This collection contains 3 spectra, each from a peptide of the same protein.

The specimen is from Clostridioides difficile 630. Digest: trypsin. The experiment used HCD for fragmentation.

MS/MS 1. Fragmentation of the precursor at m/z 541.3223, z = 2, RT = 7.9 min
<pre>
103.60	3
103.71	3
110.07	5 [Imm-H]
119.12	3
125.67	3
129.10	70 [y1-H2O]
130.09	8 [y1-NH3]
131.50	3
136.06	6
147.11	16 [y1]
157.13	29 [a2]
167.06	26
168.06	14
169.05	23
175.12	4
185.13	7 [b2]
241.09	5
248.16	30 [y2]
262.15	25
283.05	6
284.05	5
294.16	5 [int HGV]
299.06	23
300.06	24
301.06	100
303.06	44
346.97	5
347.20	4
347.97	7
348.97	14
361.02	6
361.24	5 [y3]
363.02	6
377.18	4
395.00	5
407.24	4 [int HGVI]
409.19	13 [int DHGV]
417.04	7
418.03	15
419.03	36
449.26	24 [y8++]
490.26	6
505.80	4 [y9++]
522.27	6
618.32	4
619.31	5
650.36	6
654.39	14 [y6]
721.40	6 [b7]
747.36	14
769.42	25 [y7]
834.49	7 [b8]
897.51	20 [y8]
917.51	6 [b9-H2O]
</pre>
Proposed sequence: ALKDHGVITK, 0.99

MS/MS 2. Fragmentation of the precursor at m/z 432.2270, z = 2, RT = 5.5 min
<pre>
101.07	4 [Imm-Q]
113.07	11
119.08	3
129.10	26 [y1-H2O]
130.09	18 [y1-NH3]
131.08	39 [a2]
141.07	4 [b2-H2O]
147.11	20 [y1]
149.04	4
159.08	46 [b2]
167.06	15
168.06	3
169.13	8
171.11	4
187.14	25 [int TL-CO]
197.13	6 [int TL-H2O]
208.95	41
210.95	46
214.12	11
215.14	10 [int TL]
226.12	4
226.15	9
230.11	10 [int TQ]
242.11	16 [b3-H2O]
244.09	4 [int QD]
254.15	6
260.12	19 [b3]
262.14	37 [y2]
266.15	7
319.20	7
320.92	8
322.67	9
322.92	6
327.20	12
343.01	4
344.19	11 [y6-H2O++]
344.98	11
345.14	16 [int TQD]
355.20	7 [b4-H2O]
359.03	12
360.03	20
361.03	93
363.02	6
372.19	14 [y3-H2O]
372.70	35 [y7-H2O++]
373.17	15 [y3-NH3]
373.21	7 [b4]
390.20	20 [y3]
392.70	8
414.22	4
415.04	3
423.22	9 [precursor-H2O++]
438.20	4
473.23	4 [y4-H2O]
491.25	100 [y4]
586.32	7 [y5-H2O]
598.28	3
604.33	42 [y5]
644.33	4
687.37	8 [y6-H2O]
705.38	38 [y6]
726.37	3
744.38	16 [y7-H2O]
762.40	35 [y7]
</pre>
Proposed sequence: TGTLTQDK, 0.99

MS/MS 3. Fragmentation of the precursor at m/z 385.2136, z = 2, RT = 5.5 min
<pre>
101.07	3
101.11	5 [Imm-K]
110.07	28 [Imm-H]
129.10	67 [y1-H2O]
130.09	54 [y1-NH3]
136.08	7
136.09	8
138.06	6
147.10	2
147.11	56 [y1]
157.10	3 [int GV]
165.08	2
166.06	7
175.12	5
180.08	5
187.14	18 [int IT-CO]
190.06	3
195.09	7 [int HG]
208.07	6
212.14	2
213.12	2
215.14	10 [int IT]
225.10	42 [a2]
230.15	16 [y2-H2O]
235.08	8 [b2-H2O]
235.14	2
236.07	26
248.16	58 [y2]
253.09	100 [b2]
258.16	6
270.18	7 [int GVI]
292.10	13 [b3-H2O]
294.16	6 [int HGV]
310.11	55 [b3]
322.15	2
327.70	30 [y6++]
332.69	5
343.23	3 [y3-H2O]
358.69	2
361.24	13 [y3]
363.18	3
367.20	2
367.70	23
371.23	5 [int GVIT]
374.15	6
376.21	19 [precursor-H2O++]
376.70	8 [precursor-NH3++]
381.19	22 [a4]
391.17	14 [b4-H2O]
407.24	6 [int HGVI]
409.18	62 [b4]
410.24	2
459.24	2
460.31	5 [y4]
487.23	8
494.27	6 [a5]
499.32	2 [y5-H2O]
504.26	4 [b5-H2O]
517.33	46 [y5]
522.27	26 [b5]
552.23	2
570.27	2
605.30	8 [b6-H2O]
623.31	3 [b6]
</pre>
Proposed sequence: DHGVITK, 0.99

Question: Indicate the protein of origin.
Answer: Magnesium-transporting ATPase, P-type 1 (mgtA, Q180M0).

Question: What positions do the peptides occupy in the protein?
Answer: TGTLTQDK (369-376), ALKDHGVITK (556-565), DHGVITK (559-565).

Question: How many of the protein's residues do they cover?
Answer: 2%, that is 18 of 921 residues.